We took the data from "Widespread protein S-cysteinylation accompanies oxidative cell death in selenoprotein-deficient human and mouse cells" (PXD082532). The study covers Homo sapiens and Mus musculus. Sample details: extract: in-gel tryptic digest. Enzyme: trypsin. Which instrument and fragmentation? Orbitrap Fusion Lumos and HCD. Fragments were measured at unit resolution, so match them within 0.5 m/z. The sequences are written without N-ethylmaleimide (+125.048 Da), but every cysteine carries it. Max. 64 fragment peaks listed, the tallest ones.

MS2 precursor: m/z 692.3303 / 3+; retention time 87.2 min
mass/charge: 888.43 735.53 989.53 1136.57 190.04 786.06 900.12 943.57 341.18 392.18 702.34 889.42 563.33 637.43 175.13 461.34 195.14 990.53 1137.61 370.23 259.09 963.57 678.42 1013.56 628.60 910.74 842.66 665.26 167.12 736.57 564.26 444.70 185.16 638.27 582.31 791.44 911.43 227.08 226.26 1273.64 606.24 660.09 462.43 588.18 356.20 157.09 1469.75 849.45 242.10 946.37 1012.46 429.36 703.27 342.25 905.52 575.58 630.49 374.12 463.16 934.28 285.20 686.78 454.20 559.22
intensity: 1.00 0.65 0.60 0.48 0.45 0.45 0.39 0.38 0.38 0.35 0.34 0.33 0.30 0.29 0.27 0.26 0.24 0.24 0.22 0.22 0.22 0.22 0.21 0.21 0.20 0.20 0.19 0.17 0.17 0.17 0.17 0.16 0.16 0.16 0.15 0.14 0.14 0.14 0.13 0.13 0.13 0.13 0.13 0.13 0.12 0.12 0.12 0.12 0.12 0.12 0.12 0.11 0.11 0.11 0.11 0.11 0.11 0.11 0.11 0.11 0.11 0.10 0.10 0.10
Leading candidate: [Acetyl]-M[Oxidation]SDLTPVHFTPLDSSVDR
Est. probability: 0.90
Alternative assignments: nothing close
Mods: acetylation on the N-terminus and oxidation on M1; Precursor error: +0.6 ppm; Share of listed intensity explained: 60%; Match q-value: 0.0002; From protein: Nitric oxide synthase-interacting protein (NOSIP, Q9Y314); Protein's organism: Homo sapiens; Precursor neutral mass: 2073.969 Da; Residues whose order the peaks leave open: P6-V7, V16-D17
Ion assignments: y1 (175.13), y3²⁺ (195.14), y5 (563.33), y6 (678.42), y7 (791.44), y8 (888.43), y8²⁺ (444.70), y9 (989.53), y10 (1136.57), y11 (1273.64), y11²⁺ (637.43), y13 (1469.75), y13²⁺ (735.53), y14²⁺ (786.06), y15²⁺ (842.66), y16²⁺ (900.12), y17²⁺ (943.57), b1 (190.04), b3 (392.18), b5 (606.24), y1-H2O (157.09), b2-H2O (259.09), b3-H2O (374.12), b5-H2O (588.18), a8 (911.43), y8+i (889.42), y9+i (990.53), y10+i (1137.61)